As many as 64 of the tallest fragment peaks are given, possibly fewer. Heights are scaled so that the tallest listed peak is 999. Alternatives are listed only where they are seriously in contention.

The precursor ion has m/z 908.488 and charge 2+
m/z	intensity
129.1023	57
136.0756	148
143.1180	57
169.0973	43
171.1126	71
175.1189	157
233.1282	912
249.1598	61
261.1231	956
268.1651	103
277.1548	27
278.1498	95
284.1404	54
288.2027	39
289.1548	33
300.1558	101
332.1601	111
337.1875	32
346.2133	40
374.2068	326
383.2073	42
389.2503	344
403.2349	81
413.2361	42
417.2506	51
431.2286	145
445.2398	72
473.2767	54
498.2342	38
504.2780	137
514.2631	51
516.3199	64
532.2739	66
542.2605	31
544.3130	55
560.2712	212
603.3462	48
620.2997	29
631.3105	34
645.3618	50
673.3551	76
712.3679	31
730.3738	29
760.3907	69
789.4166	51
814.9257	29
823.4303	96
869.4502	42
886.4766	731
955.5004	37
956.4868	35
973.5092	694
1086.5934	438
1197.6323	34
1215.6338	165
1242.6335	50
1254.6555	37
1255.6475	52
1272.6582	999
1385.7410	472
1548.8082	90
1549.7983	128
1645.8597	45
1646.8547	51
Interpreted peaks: 136.0756 = imm Y, 143.1180 = a2, 169.0973 = internal-AP, 171.1126 = b2, 175.1189 = y1, 233.1282 = internal-PY-CO, 249.1598 = internal-YL-CO, 261.1231 = internal-PY, 268.1651 = b3, 277.1548 = internal-YL, 284.1404 = internal-PW, 288.2027 = y2, 300.1558 = internal-LGE, 332.1601 = internal-APY, 374.2068 = internal-PYL, 383.2073 = internal-PWV, 389.2503 = y3, 403.2349 = a4, 413.2361 = internal-LGEL, 431.2286 = b4, 498.2342 = internal-PWVD, 504.2780 = y4, 516.3199 = a5, 544.3130 = b5, 560.2712 = internal-PYLGE, 603.3462 = y5, 673.3551 = internal-PYLGEL, 712.3679 = b7-H2O, 730.3738 = b7, 814.9257 = y14-NH3^2, 823.4303 = y14^2, 869.4502 = y7-NH3, 886.4766 = y7, 955.5004 = y8-H2O, 956.4868 = y8-NH3, 973.5092 = y8, 1086.5934 = y9, 1197.6323 = y10-H2O, 1215.6338 = y10, 1254.6555 = y11-H2O, 1272.6582 = y11, 1385.7410 = y12, 1548.8082 = y13, 1549.7983 = y13 iso1, 1645.8597 = y14, 1646.8547 = y14 iso1
Best match: VAPYLGELSPWVDTLR, 99%
Modified residues: none
Formula: C85H130N20O24
Share of listed intensity explained: 90%
Backbone bonds with an ion: 13 of 15
Precursor neutral mass: 1814.961 Da

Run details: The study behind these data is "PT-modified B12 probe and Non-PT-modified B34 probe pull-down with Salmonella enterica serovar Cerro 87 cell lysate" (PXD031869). Taxonomy: Salmonella enterica subsp. enterica serovar Cerro. Streptavidin bead pull-down with biotinylated DNA probes, SDS-PAGE, in-gel trypsin digestion, Strata X desalting, nano-LC C18 (44 min gradient), Q Exactive HCD MS/MS, Mascot search. Conditions of this sample: strain: Cerro 87; material: cell lysate pull-down; medium: LB; treatment: PT-modified DNA probe B12 pull-down. The sample was digested using trypsin. Analysis was carried out on Q Exactive.